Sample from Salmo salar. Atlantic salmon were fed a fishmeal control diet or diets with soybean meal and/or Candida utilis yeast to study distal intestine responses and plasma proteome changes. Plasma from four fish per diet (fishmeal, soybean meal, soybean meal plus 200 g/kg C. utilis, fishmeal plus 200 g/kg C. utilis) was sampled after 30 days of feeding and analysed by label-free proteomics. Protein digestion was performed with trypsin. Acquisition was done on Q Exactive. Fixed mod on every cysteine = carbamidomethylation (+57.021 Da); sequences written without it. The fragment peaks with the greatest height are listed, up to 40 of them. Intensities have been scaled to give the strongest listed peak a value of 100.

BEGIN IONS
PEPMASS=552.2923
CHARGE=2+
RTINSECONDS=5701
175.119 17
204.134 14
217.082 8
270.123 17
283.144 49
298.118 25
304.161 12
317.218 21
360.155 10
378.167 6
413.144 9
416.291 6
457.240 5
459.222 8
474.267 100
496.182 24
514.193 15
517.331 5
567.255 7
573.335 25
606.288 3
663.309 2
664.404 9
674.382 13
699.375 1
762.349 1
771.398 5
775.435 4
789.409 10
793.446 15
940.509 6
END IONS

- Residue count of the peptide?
  It has 9 residues.

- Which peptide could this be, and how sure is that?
    YFEFTVLGK, 0.99

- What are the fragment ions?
    204.13 y2
  317.22 y3
  416.29 y4
  517.33 y5
  664.40 y6
  793.45 y7
  940.51 y8
  775.44 y7-H2O
  283.14 a2
  360.16 int. EFT-H2O
  378.17 int. EFT

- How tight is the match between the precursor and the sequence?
  Calculated m/z: 552.2922; error: +0.1 ppm.

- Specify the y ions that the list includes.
  y2, y3, y4, y5, y6, y7 and y8.

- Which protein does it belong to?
  Thrombospondin-4-B (LOC106561998, A0A1S3KTG9), residues 81 to 89; the same sequence is also encoded elsewhere (other genes: 1).